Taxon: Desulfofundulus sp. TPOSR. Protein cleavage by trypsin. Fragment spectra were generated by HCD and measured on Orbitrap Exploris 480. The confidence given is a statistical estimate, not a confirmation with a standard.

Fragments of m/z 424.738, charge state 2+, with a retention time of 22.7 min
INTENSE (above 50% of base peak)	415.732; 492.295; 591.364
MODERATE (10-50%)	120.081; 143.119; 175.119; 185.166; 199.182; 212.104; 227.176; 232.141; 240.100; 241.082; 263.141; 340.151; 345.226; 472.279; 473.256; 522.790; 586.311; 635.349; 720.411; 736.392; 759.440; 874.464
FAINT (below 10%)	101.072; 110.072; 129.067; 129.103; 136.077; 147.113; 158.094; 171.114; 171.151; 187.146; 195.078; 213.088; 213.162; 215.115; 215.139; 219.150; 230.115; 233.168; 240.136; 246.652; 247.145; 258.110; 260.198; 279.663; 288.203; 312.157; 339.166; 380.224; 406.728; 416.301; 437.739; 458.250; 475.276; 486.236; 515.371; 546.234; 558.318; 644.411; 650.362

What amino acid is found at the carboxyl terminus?
Arginine, R.

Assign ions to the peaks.
y1 175.119, y2 232.141, y3 345.226, y4 492.295, y4^2 246.652, y5 591.364, y6 720.411, b2 258.110, y1-NH3 158.094, y2-NH3 215.115, b2-H2O 240.100, b2-NH3 241.082, b3-H2O 339.166, b3-NH3 340.151, b4-H2O 486.236, a1 101.072, a2 230.115, precursor-H2O^2 415.732, int. LG-CO 143.119, int. LG 171.114, int. VF-CO 219.150, int. VF 247.145, imm. F 120.081

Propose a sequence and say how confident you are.
QEVFLGR, probability 99%

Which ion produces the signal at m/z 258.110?
At m/z 258.110 the ion is b2, which denotes the first 2 residues (QE), charge 1+.

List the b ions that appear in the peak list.
b2.

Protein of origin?
Aminotransferase class V-fold PLP-dependent enzyme (GFC01_12315, A0A6N7ISA4, Desulfofundulus thermobenzoicus), residues 376 to 382; number of other genes with the same peptide: 1.

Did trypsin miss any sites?
Zero missed sites.